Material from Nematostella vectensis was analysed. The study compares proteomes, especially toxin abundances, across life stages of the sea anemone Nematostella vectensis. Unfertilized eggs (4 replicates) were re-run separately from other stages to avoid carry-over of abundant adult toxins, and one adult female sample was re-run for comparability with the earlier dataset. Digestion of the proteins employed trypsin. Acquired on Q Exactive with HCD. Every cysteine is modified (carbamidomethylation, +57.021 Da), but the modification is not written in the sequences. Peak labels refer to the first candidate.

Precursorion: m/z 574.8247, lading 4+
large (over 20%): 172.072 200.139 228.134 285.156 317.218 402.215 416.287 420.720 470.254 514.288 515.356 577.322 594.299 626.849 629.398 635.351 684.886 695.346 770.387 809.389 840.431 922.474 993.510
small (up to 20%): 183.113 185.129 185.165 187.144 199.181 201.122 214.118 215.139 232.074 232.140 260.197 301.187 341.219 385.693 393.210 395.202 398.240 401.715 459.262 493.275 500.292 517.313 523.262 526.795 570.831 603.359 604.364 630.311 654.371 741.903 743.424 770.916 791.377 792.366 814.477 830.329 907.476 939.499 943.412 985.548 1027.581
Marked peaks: y4+ (416.29), y3+ (317.22), b11++ (635.35), y6+ (629.40), b3+ (285.16), b2+ (172.07), y5+ (515.36), b9++ (514.29), b12++ (684.89), internal LIEH (493.28), y2+ (260.20), b4+ (398.24), b10++ (570.83), y8+ (814.48), b13++ (741.90)
Call: NGLLIEHHLIEVNGQNVVGLK
Confidence: 99%
PTMs: none; Molecular formula: C102H170N30O30; Error: -0.1 ppm; Explained intensity: 34%; Cleavages seen: 13 of 20; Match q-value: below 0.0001; Protein match: PDZ domain-containing protein (NEMVEDRAFT_v1g101975, A7S2D9); Position in protein: 192-212; Order not fixed by the main ion series: N1-G2, I5-L9, G14-Q15, L20-K21